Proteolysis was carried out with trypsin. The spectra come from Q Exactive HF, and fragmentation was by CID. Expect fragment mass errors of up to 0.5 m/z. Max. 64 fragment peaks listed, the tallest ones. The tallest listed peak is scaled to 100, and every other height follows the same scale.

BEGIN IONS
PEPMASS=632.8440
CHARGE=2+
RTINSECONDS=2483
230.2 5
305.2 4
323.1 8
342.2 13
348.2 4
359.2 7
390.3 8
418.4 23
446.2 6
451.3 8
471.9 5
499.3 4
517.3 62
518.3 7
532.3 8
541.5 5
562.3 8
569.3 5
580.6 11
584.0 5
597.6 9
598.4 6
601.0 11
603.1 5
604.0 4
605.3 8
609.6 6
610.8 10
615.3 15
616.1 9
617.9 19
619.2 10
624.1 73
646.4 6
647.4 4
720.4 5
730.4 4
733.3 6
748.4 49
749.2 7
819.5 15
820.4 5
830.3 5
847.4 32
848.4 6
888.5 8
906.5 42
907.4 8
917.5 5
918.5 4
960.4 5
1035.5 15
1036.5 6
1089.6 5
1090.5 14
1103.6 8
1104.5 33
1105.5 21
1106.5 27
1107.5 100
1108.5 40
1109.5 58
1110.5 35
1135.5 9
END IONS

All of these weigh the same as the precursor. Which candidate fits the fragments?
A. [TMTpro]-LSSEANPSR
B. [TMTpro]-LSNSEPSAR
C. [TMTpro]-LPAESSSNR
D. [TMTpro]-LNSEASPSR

Candidate D: [TMTpro]-LNSEASPSR. The number of matched b and y ions is 5 for A, 5 for B, 3 for C and 13 for D.

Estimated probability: 99%
Peak annotations: 624.1 [prec-H2O++]; 517.3 [y5]; 748.4 [b4]; 906.5 [b6]; 847.4 [y8]; 418.4 [b1]; 819.5 [b5]; 1090.5 [b8]; 342.2 [y3-NH3]; 907.4 [b6 M+1]; 888.5 [b6-H2O]; 390.3 [a1]; 532.3 [b2]; 749.2 [b4 M+1]; 359.2 [y3]; 518.3 [y5 M+1]; 733.3 [y7]; 646.4 [y6]; 446.2 [y4]; 848.4 [y8 M+1]; 820.4 [b5 M+1]; 720.4 [a4]; 830.3 [y8-NH3]; 730.4 [b4-H2O]; 499.3 [y5-H2O]